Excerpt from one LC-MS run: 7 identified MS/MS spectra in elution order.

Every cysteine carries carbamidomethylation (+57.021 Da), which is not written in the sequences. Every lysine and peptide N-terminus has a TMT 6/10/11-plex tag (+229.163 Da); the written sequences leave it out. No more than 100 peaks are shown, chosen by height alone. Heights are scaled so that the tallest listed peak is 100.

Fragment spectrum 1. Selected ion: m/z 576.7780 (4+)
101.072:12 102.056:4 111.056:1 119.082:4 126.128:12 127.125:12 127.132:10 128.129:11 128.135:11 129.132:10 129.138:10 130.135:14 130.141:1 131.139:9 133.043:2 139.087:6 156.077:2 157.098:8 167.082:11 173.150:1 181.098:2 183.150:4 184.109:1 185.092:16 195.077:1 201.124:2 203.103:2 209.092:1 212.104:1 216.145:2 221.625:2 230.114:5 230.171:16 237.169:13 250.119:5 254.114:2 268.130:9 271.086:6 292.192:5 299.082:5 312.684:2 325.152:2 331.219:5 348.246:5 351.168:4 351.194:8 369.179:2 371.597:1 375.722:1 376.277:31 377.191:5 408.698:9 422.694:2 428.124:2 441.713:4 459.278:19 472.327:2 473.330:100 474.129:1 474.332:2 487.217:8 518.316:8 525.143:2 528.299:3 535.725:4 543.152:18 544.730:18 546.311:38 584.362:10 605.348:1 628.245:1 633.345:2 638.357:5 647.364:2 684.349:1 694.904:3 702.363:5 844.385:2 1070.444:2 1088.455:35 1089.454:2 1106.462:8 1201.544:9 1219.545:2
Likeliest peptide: TQSSS[+79.9663]CEDLPSTTQPK
Assignment confidence: fairly confident
Runners-up: none
Peak identities: 101.072 immonium Q; 102.056 immonium E; 126.128 tag reporter; 127.125 tag reporter; 127.132 tag reporter; 128.129 tag reporter; 128.135 tag reporter; 129.132 tag reporter; 129.138 tag reporter; 130.135 tag reporter; 130.141 tag reporter; 131.139 tag reporter; 133.043 immonium C(cam); 157.098 int(PS-CO); 167.082 int(PS-H2O); 185.092 int(PS); 203.103 int(TT); 212.104 int(TQ-H2O); 230.114 int(TQ); 230.171 whole tag; 237.169 y2^2; 331.219 b1; 376.277 y1; 459.278 b2; 473.330 y2; 474.332 y2 M+1; 518.316 a3; 528.299 b3-H2O; 546.311 b3; 584.362 y3-NH3; 605.348 a4; 633.345 b4; 702.363 b5-H3PO4; 1106.462 b8-H3PO4; 1219.545 b9-H3PO4

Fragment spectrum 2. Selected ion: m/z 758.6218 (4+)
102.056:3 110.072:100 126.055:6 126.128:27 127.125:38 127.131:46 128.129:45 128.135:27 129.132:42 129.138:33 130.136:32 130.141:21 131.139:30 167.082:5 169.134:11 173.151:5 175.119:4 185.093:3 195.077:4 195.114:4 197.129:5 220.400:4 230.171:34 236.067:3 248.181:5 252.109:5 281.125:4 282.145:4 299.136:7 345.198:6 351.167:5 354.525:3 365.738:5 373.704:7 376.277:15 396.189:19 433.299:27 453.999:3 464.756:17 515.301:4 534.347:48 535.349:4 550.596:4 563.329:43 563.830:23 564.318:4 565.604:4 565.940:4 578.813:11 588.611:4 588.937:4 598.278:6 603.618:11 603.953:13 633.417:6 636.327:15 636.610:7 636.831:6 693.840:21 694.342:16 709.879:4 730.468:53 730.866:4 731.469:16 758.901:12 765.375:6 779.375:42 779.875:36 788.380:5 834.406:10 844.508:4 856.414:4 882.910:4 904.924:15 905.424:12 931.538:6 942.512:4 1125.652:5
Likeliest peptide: DGSTRLS[+79.9663]LDDDGNHNPPSNPVTGK
Assignment confidence: fairly confident
Runners-up: DGS[+79.9663]TRLSLDDDGNHNPPSNPVTGK [doubtful]; DGST[+79.9663]RLSLDDDGNHNPPSNPVTGK [doubtful]
Same sequence; the site is what is uncertain.
Peak identities under the best match: 110.072 immonium H; 126.128 tag reporter; 127.125 tag reporter; 127.131 tag reporter; 128.129 tag reporter; 128.135 tag reporter; 129.132 tag reporter; 129.138 tag reporter; 130.136 tag reporter; 130.141 tag reporter; 131.139 tag reporter; 167.082 int(PS-H2O); 169.134 int(PV-CO); 185.093 int(PS); 195.114 int(PP); 197.129 int(PV); 230.171 whole tag; 252.109 int(NH); 281.125 int(PSN-H2O); 282.145 int(PPS); 299.136 int(PSN); 345.198 b1; 365.738 y5^2; 373.704 b5^2; 376.277 y1; 396.189 int(NPPS); 433.299 y2; 464.756 b7-H3PO4^2; 534.347 y3; 535.349 y3 M+1; 563.329 y9^2; 563.830 y9^2 M+1; 578.813 b9-H3PO4^2; 633.417 y4; 636.327 b10-H3PO4^2; 636.831 b10-H3PO4^2 M+1; 693.840 b11-H3PO4^2; 694.342 b11-H3PO4^2 M+1; 730.468 y5; 731.469 y5 M+1; 779.375 b13-H3PO4^2; 779.875 b13-H3PO4^2 M+1; 844.508 y6; 904.924 b15-H3PO4^2; 905.424 b15-H3PO4^2 M+1; 931.538 y7; 1125.652 y9

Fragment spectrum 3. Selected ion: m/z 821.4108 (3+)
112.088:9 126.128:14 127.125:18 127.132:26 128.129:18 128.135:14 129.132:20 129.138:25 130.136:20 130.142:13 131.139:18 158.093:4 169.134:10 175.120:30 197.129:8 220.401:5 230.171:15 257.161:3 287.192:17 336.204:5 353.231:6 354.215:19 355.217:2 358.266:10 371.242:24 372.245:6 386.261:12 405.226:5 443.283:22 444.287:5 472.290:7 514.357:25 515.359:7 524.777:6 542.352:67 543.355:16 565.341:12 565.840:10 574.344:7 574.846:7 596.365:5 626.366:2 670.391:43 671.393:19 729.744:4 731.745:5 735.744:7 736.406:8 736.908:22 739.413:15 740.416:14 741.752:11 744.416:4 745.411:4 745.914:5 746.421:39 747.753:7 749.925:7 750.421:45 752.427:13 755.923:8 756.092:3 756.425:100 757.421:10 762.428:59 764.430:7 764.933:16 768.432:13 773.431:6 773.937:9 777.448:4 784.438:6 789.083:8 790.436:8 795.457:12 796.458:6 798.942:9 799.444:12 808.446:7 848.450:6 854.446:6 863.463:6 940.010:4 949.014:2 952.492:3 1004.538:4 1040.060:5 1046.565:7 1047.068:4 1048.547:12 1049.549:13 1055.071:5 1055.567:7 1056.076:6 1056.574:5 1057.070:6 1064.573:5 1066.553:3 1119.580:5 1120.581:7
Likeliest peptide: GVGVPSS[+79.9663]PVRAPPDS[+79.9663]PTTPVR
Assignment confidence: fairly confident
Runners-up: none
Peak identities: 112.088 immonium R-NH3; 126.128 tag reporter; 127.125 tag reporter; 127.132 tag reporter; 128.129 tag reporter; 128.135 tag reporter; 129.132 tag reporter; 129.138 tag reporter; 130.136 tag reporter; 130.142 tag reporter; 131.139 tag reporter; 158.093 y1-NH3; 175.120 y1; 230.171 whole tag; 257.161 y2-NH3; 287.192 b1; 353.231 y3-H2O; 354.215 y3-NH3; 355.217 y3-NH3 M+1; 358.266 a2; 371.242 y3; 372.245 y3 M+1; 386.261 b2; 443.283 b3; 444.287 b3 M+1; 472.290 y4; 514.357 a4; 515.359 a4 M+1; 524.777 y10-H3PO4^2; 542.352 b4; 543.355 b4 M+1; 574.344 b10-H3PO4^2; 574.846 b10-H3PO4^2 M+1; 670.391 y6; 671.393 y6 M+1; 736.406 y14-H3PO4^2; 739.413 y7-H3PO4; 740.416 y7-H3PO4 M+1; 764.430 b14-H3PO4^2; 795.457 b7-H3PO4; 796.458 b7-H3PO4 M+1; 854.446 y8-H3PO4; 1048.547 y10-H3PO4; 1049.549 y10-H3PO4 M+1; 1119.580 y11-H3PO4

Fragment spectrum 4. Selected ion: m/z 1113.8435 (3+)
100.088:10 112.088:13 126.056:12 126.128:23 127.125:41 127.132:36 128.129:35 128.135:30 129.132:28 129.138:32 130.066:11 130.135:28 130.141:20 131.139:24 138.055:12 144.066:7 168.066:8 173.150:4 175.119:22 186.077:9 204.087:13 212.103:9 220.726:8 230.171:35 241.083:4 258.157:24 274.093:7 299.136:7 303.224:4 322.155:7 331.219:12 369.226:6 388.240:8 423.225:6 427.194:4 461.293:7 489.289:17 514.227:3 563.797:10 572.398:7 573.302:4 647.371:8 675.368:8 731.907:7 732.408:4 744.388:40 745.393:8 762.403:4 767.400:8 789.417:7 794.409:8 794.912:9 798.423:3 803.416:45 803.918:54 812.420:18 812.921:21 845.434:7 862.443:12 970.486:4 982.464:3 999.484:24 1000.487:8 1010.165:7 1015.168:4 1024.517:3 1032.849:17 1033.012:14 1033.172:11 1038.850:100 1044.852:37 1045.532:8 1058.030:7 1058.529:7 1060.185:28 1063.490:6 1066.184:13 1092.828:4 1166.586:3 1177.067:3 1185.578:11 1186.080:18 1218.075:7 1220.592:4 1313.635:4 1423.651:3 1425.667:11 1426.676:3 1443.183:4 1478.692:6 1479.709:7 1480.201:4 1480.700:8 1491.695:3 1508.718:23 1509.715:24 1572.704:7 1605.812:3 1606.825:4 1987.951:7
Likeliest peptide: TGTWS[+79.9663]PERGPPIDM[+15.9949]PNSQPNSQSVEM[+15.9949]R
Assignment confidence: fairly confident
Runners-up: TGTWSPERGPPIDM[+15.9949]PNS[+79.9663]QPNSQSVEM[+15.9949]R [doubtful]
Same sequence; the site is what is uncertain.
Peak identities under the best match: 112.088 immonium R-NH3; 126.128 tag reporter; 127.125 tag reporter; 127.132 tag reporter; 128.129 tag reporter; 128.135 tag reporter; 129.132 tag reporter; 129.138 tag reporter; 130.135 tag reporter; 130.141 tag reporter; 131.139 tag reporter; 175.119 y1; 230.171 whole tag; 258.157 y2-CH4SO; 303.224 a1; 322.155 y2; 331.219 b1; 388.240 b2; 461.293 a3; 489.289 b3; 563.797 b8-H3PO4^2; 573.302 y5-CH4SO; 647.371 a4; 675.368 b4; 744.388 b5-H3PO4; 745.393 b5-H3PO4 M+1; 803.416 b13-H3PO4^2; 803.918 b13-H3PO4^2 M+1; 970.486 b7-H3PO4; 999.484 y9-CH4SO; 1000.487 y9-CH4SO M+1; 1063.490 y9; 1425.667 y13-CH4SO; 1426.676 y13-CH4SO M+1; 1572.704 y14-CH4SO

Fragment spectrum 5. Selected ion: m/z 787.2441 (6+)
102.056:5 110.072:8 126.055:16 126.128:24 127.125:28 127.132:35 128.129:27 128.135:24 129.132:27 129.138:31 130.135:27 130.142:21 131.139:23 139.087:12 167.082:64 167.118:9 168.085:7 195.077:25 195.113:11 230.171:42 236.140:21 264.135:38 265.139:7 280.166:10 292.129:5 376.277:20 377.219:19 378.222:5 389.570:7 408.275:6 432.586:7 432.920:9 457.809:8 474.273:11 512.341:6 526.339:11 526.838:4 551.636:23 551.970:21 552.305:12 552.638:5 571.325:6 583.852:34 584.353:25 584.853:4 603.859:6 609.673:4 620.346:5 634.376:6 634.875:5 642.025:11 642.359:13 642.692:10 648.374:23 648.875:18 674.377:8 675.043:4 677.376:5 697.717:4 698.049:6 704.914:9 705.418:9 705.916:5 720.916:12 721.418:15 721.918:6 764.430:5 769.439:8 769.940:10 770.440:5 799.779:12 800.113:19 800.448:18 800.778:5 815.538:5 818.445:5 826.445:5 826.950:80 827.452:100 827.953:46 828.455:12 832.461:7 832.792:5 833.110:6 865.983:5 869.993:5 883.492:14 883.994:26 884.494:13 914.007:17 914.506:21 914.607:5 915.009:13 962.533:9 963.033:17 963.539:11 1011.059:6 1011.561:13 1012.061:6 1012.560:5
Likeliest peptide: VKEVHDELEDLPS[+79.9663]PPPPLS[+79.9663]PPPTTSPHKQTEDK
Assignment confidence: confident
Runners-up: none
Peak identities: 102.056 immonium E; 110.072 immonium H; 126.128 tag reporter; 127.125 tag reporter; 127.132 tag reporter; 128.129 tag reporter; 128.135 tag reporter; 129.132 tag reporter; 129.138 tag reporter; 130.135 tag reporter; 130.142 tag reporter; 131.139 tag reporter; 230.171 whole tag; 376.277 y1; 389.570 b6^3; 408.275 b3^2; 432.586 b7^3; 432.920 b7^3 M+1; 457.809 b4^2; 474.273 y2-NH3; 526.339 b5^2; 526.838 b5^2 M+1; 551.636 b10^3; 551.970 b10^3 M+1; 552.305 b10^3 M+2; 552.638 b10^3 M+3; 583.852 b6^2; 584.353 b6^2 M+1; 584.853 b6^2 M+2; 603.859 y6^2; 609.673 y12^3; 620.346 y3; 642.025 y13^3; 642.359 y13^3 M+1; 642.692 y13^3 M+2; 648.374 b7^2; 648.875 b7^2 M+1; 674.377 y14^3; 704.914 b8^2; 705.418 b8^2 M+1; 705.916 b8^2 M+2; 720.916 y8^2; 721.418 y8^2 M+1; 721.918 y8^2 M+2; 764.430 y9^2; 769.439 b9^2; 769.940 b9^2 M+1; 770.440 b9^2 M+2; 815.538 b3; 818.445 b10-NH3^2; 826.950 b10^2; 827.452 b10^2 M+1; 827.953 b10^2 M+2; 828.455 b10^2 M+3; 883.492 b11^2; 883.994 b11^2 M+1; 884.494 b11^2 M+2; 914.007 y12^2; 914.506 y12^2 M+1; 914.607 b4; 915.009 y12^2 M+2; 962.533 y13^2; 963.033 y13^2 M+1; 963.539 y13^2 M+2; 1011.059 y14^2; 1011.561 y14^2 M+1; 1012.061 y14^2 M+2; 1012.560 y14^2 M+3

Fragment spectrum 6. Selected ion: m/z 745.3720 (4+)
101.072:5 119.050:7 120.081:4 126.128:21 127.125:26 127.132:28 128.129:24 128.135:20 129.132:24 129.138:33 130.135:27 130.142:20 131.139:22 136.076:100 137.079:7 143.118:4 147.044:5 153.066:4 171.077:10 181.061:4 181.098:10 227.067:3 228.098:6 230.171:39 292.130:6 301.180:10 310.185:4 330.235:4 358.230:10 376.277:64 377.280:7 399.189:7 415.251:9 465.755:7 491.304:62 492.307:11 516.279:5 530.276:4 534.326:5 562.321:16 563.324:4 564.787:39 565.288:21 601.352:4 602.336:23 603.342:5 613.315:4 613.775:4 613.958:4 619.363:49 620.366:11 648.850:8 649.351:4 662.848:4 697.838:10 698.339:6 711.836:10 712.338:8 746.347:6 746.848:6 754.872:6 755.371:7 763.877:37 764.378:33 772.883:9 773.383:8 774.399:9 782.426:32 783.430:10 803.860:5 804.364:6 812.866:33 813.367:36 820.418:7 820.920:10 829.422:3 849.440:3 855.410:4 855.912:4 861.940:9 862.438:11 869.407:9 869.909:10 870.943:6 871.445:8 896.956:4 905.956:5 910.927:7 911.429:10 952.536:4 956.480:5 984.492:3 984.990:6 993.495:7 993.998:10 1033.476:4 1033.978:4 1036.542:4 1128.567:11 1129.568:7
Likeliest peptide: QGFPDRES[+79.9663]PVSDLTSTGLYQDK
Assignment confidence: confident
Runners-up: none
Peak identities: 101.072 immonium Q; 120.081 immonium F; 126.128 tag reporter; 127.125 tag reporter; 127.132 tag reporter; 128.129 tag reporter; 128.135 tag reporter; 129.132 tag reporter; 129.138 tag reporter; 130.135 tag reporter; 130.142 tag reporter; 131.139 tag reporter; 136.076 immonium Y; 137.079 immonium Y M+1; 230.171 whole tag; 292.130 int(YQ); 301.180 y3-H2O^2; 310.185 y3^2; 330.235 a1; 358.230 b1; 376.277 y1; 377.280 y1 M+1; 399.189 int(PVSD); 415.251 b2; 465.755 b6^2; 491.304 y2; 492.307 y2 M+1; 530.276 b7^2; 534.326 a3; 562.321 b3; 563.324 b3 M+1; 564.787 b8-H3PO4^2; 565.288 b8-H3PO4^2 M+1; 601.352 y3-H2O; 602.336 y3-NH3; 603.342 y3-NH3 M+1; 613.315 b9-H3PO4^2; 613.775 b8^2; 619.363 y3; 620.366 y3 M+1; 662.848 b10-H3PO4^2; 711.836 b10^2; 712.338 b10^2 M+1; 763.877 b12-H3PO4^2; 764.378 b12-H3PO4^2 M+1; 774.399 b5; 782.426 y4; 783.430 y4 M+1; 803.860 b12-H2O^2; 804.364 b12-H2O^2 M+1; 812.866 b12^2; 813.367 b12^2 M+1; 820.418 b13-H3PO4^2; 820.920 b13-H3PO4^2 M+1; 855.410 y20^3; 869.407 b13^2; 869.909 b13^2 M+1; 870.943 b14-H3PO4^2; 871.445 b14-H3PO4^2 M+1; 910.927 b14-H2O^2; 911.429 b14-H2O^2 M+1; 952.536 y6; 993.495 b17-H3PO4^2; 993.998 b17-H3PO4^2 M+1; 1033.476 b17-H2O^2; 1033.978 b17-H2O^2 M+1; 1128.567 b8-H3PO4; 1129.568 b8-H3PO4 M+1

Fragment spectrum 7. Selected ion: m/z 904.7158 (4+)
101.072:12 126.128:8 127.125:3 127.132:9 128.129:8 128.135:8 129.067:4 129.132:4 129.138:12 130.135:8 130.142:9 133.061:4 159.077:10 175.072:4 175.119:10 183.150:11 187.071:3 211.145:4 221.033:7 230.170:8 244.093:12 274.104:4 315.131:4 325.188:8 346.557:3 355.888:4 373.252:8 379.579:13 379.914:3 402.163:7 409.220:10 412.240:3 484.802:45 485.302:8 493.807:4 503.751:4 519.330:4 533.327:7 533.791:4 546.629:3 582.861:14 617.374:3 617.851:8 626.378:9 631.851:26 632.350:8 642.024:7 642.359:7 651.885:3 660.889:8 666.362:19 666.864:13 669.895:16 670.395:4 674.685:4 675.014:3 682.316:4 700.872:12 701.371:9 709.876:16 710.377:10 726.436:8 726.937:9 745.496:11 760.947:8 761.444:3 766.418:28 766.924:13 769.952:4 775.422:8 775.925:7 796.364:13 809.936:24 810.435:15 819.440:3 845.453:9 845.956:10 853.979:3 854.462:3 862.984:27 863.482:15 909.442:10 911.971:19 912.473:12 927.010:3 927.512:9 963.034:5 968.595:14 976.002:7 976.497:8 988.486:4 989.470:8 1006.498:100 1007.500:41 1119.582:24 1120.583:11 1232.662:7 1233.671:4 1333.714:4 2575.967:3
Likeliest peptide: SKAPGS[+79.9663]PVSSLSADQASSSTLLPLNSGEFSR
Assignment confidence: confident
Runners-up: none
Peak identities: 101.072 immonium Q; 126.128 tag reporter; 127.125 tag reporter; 127.132 tag reporter; 128.129 tag reporter; 128.135 tag reporter; 129.132 tag reporter; 129.138 tag reporter; 130.135 tag reporter; 130.142 tag reporter; 159.077 int(SA); 175.072 int(SS); 175.119 y1; 183.150 int(LP-CO); 187.071 int(AD); 211.145 int(LP); 230.170 whole tag; 244.093 int(DQ); 274.104 int(SAD); 315.131 int(ADQ); 325.188 int(PLN); 373.252 b3^2; 402.163 int(SADQ); 409.220 y3; 484.802 b6-H3PO4^2; 485.302 b6-H3PO4^2 M+1; 503.751 y9^2; 533.327 b7-H3PO4^2; 533.791 b6^2; 582.861 b8-H3PO4^2; 626.378 b9-H3PO4^2; 631.851 b8^2; 632.350 b8^2 M+1; 666.362 b9-H2O^2; 666.864 b9-H2O^2 M+1; 669.895 b10-H3PO4^2; 670.395 b10-H3PO4^2 M+1; 682.316 y6; 709.876 b10-H2O^2; 710.377 b10-H2O^2 M+1; 726.436 b11-H3PO4^2; 726.937 b11-H3PO4^2 M+1; 745.496 b3; 766.418 b11-H2O^2; 766.924 b11-H2O^2 M+1; 769.952 b12-H3PO4^2; 775.422 b11^2; 775.925 b11^2 M+1; 796.364 y7; 809.936 b12-H2O^2; 810.435 b12-H2O^2 M+1; 845.453 b13-H2O^2; 845.956 b13-H2O^2 M+1; 854.462 b13^2; 862.984 b14-H3PO4^2; 863.482 b14-H3PO4^2 M+1; 909.442 y8; 911.971 b14^2; 912.473 b14^2 M+1; 927.010 b15-H3PO4^2; 968.595 b6-H3PO4; 976.002 b15^2; 976.497 b15^2 M+1; 988.486 y9-H2O; 989.470 y9-NH3; 1006.498 y9; 1007.500 y9 M+1; 1119.582 y10; 1120.583 y10 M+1; 1232.662 y11; 1233.671 y11 M+1; 1333.714 y12

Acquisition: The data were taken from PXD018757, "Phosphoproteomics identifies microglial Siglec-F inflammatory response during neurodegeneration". The sample analysed here came from Mus musculus. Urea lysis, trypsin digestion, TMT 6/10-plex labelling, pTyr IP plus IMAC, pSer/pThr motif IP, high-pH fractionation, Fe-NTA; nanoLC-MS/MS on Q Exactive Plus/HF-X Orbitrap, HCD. Sample details: method: TMT labelled, phosphopeptide enrichment, LC-MS/MS. Enzyme used for proteolysis: trypsin. MS/MS fragmentation: HCD.